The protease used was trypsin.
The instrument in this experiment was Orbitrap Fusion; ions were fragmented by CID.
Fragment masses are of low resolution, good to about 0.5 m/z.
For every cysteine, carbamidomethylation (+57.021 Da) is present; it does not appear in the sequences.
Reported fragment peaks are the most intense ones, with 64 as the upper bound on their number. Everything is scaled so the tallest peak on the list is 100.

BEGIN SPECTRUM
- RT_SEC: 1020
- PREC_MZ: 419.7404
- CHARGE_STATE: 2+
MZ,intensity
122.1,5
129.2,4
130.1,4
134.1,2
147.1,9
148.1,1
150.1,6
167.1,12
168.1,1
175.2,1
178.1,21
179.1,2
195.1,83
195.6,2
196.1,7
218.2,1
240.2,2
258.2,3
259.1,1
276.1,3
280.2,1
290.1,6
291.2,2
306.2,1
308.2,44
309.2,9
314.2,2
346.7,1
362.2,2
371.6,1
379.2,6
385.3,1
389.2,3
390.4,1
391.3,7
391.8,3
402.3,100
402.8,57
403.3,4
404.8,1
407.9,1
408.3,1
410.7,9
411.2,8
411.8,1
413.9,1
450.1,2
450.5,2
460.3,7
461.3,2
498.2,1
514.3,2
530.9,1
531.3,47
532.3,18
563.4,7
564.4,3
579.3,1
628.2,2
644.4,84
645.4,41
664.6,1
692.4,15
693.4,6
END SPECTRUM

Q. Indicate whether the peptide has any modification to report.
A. Nope.

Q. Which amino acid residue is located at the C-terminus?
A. The residue is lysine (K).

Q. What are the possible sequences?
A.
1. GHLAALEK (0.99)

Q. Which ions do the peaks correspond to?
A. 644.4 is y6, 195.1 is b2, 531.3 is y5, 308.2 is b3, 645.4 is y6 M+1, 178.1 is b2-NH3, 532.3 is y5 M+1, 692.4 is b7, 167.1 is a2, 410.7 is prec-H2O^2+, 147.1 is y1, 460.3 is y4, 563.4 is b6, 391.3 is y7^2+, 693.4 is b7 M+1, 379.2 is b4, 290.1 is b3-H2O, 129.2 is y1-H2O, 258.2 is y2-H2O, 389.2 is y3, 276.1 is y2, 564.4 is b6 M+1, 450.1 is b5, 461.3 is y4 M+1, 390.4 is y3 M+1

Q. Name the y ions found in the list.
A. y1, y2, y3, y4, y5, y6 and y7.

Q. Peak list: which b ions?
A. b2, b3, b4, b5, b6 and b7.

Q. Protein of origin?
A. UDP-glucose 4-epimerase (AB1Y20_008199, A0AB34IWI2), residues 245 to 252.

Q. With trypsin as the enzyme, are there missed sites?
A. The peptide contains none.